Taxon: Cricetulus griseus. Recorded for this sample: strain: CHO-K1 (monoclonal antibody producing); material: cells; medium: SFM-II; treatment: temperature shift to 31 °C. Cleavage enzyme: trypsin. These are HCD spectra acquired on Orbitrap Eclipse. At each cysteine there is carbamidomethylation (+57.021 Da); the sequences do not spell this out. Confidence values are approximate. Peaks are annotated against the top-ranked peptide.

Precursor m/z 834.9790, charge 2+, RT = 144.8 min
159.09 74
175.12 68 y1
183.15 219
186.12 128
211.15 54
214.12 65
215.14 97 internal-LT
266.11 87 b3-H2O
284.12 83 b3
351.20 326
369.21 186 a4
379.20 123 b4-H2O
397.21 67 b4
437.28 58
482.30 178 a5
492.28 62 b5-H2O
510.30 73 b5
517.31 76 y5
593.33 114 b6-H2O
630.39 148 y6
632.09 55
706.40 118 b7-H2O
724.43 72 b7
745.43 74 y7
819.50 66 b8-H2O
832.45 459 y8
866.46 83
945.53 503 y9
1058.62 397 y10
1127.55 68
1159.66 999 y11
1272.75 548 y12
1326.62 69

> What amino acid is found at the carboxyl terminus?
R, that is, arginine.

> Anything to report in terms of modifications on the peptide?
None.

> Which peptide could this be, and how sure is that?
- EGPILTLLSDIASALR: very strong, 99%